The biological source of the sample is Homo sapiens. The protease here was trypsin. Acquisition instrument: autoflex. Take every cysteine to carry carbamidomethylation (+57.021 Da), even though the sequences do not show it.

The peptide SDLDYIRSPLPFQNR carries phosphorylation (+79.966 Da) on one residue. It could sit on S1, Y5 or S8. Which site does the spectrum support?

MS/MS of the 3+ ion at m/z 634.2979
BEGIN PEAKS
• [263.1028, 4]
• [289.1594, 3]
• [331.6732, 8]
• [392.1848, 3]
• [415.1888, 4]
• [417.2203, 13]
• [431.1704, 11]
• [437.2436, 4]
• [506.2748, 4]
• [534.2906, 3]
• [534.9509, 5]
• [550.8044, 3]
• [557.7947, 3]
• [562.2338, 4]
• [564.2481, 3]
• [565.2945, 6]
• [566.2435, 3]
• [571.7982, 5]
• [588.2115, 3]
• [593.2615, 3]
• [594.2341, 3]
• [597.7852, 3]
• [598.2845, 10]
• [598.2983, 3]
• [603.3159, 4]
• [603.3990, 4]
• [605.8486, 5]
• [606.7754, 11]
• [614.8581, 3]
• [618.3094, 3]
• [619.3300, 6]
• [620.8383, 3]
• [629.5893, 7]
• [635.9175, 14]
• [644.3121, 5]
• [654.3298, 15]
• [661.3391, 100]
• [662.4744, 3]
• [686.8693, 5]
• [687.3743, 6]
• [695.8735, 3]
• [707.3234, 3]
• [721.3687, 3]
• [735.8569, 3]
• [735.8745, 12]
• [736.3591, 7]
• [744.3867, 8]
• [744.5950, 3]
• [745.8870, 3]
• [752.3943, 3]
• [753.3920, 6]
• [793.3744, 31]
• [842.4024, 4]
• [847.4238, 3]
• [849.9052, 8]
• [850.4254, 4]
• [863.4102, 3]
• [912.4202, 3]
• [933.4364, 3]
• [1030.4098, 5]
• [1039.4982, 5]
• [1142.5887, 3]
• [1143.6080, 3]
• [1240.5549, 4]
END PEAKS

What is seen for y10^2 at 654.3298, b6 at 707.3234 and b7 at 863.4102 fits S8 and does not fit Y5. The assignment to S8 agrees with y10^2 at 654.3298, y11^2 at 735.8745 and y12^2 at 793.3744, while the assignment to S1 does not. Site: S8. Peptide: SDLDYIRS(ph)PLPFQNR.

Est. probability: 0.99
Explained peaks: 289.16 (y2), 417.22 (y3), 661.34 (y5), 597.79 (y9^2), 654.33 (y10^2), 735.87 (y11^2), 793.37 (y12^2), 849.91 (y13^2), 431.17 (b4), 594.23 (b5), 707.32 (b6), 863.41 (b7), 1030.41 (b8), 564.25 (b9^2), 1240.55 (b10), 644.31 (y5-17), 686.87 (y11-98^2), 744.39 (y12-98^2), 1142.59 (b10-98), 571.80 (b10-98^2), 566.24 (a5), 687.37 (y11-98^2 13C)